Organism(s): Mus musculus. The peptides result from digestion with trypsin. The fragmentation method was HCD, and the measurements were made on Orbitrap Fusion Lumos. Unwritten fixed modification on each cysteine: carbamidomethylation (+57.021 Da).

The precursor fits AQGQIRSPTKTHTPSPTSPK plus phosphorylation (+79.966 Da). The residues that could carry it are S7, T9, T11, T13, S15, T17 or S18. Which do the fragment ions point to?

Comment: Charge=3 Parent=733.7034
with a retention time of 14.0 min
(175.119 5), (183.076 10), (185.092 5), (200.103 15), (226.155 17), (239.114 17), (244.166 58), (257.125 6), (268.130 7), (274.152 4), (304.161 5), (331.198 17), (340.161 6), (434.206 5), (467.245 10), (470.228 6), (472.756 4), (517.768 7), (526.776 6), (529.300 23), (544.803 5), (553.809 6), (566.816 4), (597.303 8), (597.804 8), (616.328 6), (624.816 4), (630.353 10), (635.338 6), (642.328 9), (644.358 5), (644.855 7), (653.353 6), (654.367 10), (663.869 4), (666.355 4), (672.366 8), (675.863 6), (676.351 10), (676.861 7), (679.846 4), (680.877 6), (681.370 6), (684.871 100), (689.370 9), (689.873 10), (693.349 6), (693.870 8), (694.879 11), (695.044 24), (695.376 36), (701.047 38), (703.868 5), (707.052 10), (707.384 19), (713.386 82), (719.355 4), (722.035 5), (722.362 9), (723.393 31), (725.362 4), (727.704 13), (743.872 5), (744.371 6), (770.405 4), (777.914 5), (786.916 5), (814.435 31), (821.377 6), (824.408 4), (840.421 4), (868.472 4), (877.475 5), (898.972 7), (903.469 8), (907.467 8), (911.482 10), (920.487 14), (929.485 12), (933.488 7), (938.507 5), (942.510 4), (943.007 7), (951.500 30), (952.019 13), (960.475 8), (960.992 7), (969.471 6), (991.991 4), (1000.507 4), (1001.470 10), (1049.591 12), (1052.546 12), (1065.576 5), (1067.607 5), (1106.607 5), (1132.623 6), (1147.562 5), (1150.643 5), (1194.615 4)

The answer is S7, corresponding to AQGQIRS[Phospho]PTKTHTPSPTSPK. Judged by y13 2+ at 689.873 and b7 at 821.377, the fit is to S7 and not to T9. y10 2+ at 526.776, y13 2+ at 689.873 and y10 at 1052.546 will fit S7 but will not fit T11. Localization to S7 is in line with y13 2+ at 689.873, y8 at 814.435 and y10 at 1052.546; localization to T13 is not.

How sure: 0.99
Peak assignments: 183.076: b2-NH3, 185.092: PS internal, 200.103: b2, 226.155: y2-H2O, 239.114: b3-H2O, 244.166: y2, 257.125: b3, 331.198: y3, 340.161: THT internal, 467.245: y9-H2O 2+, 470.228: PSPTS internal, 517.768: y10-H2O 2+, 526.776: y10 2+, 529.300: y5, 616.328: y6, 624.816: b11 2+, 644.358: b12-H3PO4 2+, 644.855: b12-H3PO4 2+ 13C, 654.367: b6, 666.355: PTKTHT internal, 680.877: y13-H2O 2+, 689.873: y13 2+, 693.349: b12 2+, 694.879: b13-H3PO4 2+, 695.376: y7-H2O, 701.047: prec-H3PO4 3+, 713.386: y7, 723.393: b7-H3PO4, 727.704: prec-H2O 3+, 743.872: b13 2+, 744.371: b13 2+ 13C, 786.916: b15-H3PO4 2+, 814.435: y8, 821.377: b7, 898.972: y16-H2O 2+, 929.485: b18-H3PO4 2+, 933.488: y9-H2O, 951.500: y9, 969.471: b18-H2O 2+, 991.991: y18-NH3 2+, 1000.507: y18 2+, 1001.470: b9-H2O, 1049.591: b10-H3PO4, 1052.546: y10, 1147.562: b10, 1150.643: b11-H3PO4